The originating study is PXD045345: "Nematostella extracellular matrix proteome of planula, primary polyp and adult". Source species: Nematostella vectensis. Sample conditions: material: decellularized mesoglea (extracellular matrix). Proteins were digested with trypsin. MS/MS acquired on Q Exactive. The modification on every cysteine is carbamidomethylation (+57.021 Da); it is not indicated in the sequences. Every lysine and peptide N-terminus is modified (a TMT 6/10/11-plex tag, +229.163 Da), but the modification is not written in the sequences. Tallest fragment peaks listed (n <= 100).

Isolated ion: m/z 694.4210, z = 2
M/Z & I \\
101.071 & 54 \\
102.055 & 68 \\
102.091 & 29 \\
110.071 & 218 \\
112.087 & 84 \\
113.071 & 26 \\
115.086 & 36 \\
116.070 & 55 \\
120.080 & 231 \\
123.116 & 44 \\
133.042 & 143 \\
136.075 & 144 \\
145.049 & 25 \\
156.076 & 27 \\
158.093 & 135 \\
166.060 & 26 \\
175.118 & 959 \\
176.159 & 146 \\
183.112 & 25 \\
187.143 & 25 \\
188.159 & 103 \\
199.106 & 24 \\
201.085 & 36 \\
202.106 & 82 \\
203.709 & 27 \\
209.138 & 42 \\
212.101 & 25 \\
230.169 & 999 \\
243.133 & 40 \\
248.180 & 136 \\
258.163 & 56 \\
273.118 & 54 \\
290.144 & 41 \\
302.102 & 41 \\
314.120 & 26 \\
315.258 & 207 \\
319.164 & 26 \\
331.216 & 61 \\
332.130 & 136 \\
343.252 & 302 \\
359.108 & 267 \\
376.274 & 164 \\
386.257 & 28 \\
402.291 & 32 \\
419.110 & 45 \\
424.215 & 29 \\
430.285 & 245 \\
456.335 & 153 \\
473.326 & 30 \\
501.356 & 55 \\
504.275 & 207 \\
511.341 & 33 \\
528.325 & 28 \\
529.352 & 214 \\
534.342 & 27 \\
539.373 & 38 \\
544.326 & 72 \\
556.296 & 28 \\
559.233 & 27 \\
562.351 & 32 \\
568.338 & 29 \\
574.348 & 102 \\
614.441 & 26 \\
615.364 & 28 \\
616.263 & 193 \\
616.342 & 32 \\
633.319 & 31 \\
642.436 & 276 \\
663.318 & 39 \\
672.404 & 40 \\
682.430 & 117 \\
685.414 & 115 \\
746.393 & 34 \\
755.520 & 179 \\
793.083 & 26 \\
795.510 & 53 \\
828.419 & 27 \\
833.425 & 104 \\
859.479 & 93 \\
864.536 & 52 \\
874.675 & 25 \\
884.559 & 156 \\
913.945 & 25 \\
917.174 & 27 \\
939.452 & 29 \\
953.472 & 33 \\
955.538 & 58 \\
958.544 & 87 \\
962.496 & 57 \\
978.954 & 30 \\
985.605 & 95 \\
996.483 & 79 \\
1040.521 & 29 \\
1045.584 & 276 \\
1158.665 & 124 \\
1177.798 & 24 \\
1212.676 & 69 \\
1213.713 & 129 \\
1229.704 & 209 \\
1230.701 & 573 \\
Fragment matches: [(175.118, "y1"), (290.144, "y2"), (504.275, "y4"), (633.319, "y5"), (746.393, "y6"), (859.479, "y7"), (958.544, "y8"), (1045.584, "y9"), (343.252, "b1"), (430.285, "b2"), (529.352, "b3"), (642.436, "b4"), (755.520, "b5"), (884.559, "b6"), (985.605, "b7"), (1213.713, "b9"), (158.093, "y1-NH3"), (273.118, "y2-NH3"), (511.341, "b3-H2O"), (315.258, "a1"), (402.291, "a2"), (501.356, "a3"), (614.441, "a4"), (685.414, "prec-H2O(2+)"), (102.055, "imm E"), (112.087, "imm R-NH3"), (230.169, "cleaved tag")]
Candidate: LSVILETLDR [0.99]
Calculated mass: 1386.8285 Da | Precursor mass error: -0.8 ppm | Matched intensity: 49% | Backbone bonds with an ion: 9 of 9 | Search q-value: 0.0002 | Observed mass: 1386.827 Da | Order not shown by the fragments: none